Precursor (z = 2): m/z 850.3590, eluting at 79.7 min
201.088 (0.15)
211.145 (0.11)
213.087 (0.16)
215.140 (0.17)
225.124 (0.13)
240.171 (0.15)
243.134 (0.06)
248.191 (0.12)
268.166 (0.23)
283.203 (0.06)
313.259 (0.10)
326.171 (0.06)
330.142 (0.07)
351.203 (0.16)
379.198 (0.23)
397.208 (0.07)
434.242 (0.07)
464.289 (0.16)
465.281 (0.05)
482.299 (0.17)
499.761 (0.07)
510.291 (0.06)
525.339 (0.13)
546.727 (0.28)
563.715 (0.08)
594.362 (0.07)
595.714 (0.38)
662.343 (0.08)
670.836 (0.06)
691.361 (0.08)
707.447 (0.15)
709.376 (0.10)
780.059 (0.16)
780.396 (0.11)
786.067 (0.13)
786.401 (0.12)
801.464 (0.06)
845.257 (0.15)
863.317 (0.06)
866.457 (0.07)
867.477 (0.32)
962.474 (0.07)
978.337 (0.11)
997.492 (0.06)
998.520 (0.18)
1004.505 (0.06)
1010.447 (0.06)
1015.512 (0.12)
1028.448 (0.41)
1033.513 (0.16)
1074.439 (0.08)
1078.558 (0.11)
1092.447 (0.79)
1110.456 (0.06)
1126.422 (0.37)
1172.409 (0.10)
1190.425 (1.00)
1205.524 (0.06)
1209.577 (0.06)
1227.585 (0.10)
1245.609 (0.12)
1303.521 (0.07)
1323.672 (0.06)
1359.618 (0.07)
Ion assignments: 215.140 is a2, 225.124 is b2-18, 243.134 is b2, 248.191 is y2, 268.166 is internal-LGP, 326.171 is internal-LPD, 379.198 is b4-18, 397.208 is b4, 482.299 is a5, 510.291 is b5, 546.727 is y10-98^2, 563.715 is y10-64^2, 595.714 is y10^2, 863.317 is y7, 978.337 is y8, 1092.447 is y10-98, 1126.422 is y10-64, 1172.409 is y10-18, 1190.425 is y10, 1205.524 is y11-98, 1303.521 is y11, 1359.618 is y13-98
Candidate: ELGPLPDDDDM[Oxidation]AS[Phospho]PK[Label:2H(4)] (strong, 85%)
Modifications: oxidation on M11, phosphorylation on S13 and a SILAC label on K15
Theoretical neutral mass: 1698.6998 Da
Error: +2.2 ppm
Intensity explained: 49%
Backbone bonds with an ion: 6 of 14
Neutral mass: 1698.703 Da
Residues whose order the peaks leave open: E1-L2, G3-P4, P6-D7, D9-S13, P14-K15

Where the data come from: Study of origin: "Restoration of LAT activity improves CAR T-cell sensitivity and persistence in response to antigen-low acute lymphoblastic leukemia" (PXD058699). The specimen is from Homo sapiens. Experimental condition: strain: Jurkat (CD22BBz CAR clone) co-incubated with NALM6; material: cells; time: 15 min co-incubation; extract: phosphopeptides (TiO2 and Fe-NTA enrichment); fraction: high pH fraction 6. Digestion was done with trypsin. MS instrument: Q Exactive HF-X | fragmentation: HCD.